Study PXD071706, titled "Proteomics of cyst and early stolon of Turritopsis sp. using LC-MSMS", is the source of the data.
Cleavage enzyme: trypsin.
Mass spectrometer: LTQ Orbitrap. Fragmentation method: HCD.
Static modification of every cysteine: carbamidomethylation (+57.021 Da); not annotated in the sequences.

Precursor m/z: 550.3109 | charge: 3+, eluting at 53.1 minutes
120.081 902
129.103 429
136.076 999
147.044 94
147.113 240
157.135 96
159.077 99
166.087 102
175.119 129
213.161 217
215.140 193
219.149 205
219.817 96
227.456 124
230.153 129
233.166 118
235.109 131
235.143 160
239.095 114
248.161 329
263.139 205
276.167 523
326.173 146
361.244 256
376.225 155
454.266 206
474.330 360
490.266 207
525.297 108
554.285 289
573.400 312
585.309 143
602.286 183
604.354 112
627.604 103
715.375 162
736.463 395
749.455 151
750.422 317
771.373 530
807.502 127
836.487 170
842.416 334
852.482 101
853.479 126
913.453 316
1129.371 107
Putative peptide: KPDIMADAAYVILTK
Confidence in the match: 90%
Mods: none
Formula: C75H125N17O22S
Calculated monoisotopic mass: 1647.8906 Da
Share of listed intensity explained: 57%
Backbone bonds with an ion: 10 of 14
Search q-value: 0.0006
Neutral mass: 1647.911 Da
Stretches of unproven order: K1-I4, A6-D7
Assigned peaks: {"129.103": "y1-H2O", "136.076": "immonium Y", "147.113": "y1", "213.161": "internal VI", "215.140": "internal LT", "230.153": "y2-H2O", "235.109": "internal AY", "235.143": "internal YV-CO", "248.161": "y2", "263.139": "internal YV", "326.173": "internal PDI", "361.244": "y3", "376.225": "internal YVI", "454.266": "b4", "474.330": "y4", "573.400": "y5", "585.309": "b5", "736.463": "y6", "771.373": "b7", "807.502": "y7", "842.416": "b8", "913.453": "b9"}